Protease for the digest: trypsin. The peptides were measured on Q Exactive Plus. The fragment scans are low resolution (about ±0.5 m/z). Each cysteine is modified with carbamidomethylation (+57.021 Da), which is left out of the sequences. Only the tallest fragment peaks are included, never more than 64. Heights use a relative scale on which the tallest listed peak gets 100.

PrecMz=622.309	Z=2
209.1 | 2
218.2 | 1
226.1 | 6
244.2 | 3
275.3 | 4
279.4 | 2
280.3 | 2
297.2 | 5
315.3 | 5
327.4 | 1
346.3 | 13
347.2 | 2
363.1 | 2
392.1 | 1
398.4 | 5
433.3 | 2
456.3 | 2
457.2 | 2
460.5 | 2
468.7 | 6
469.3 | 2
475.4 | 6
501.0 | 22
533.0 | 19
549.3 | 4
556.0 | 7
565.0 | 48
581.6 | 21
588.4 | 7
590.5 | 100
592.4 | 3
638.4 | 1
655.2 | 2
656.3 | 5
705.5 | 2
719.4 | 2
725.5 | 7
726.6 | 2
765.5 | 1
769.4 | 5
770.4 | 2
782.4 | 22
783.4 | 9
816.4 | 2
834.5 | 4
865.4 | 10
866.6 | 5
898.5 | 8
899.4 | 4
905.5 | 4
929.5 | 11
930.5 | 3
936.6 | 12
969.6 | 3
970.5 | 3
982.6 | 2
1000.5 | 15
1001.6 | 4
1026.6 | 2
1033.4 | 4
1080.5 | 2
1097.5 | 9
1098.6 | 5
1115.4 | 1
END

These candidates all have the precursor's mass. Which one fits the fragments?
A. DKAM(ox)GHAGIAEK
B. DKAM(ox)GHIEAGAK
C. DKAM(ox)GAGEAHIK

Option B, DKAM(ox)GHIEAGAK. Matching b and y ions: 16 for A, 22 for B and 15 for C.

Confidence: 0.99
Ions assigned:
565.0  y11 2+
782.4  y8
501.0  y10 2+
1000.5  y10
346.3  y4
929.5  y9
783.4  y8 M+1
1097.5  b11
898.5  b8
588.4  y6
725.5  y7
475.4  y5
226.1  b2-H2O
315.3  b3
769.4  b7
297.2  b3-H2O
656.3  b6
1098.6  b11 M+1
1001.6  y10 M+1
275.3  y3
899.4  b8 M+1
930.5  y9 M+1
969.6  b9
244.2  b2
982.6  y10-H2O
1026.6  b10
457.2  y5-H2O
770.4  b7 M+1
726.6  y7 M+1
218.2  y2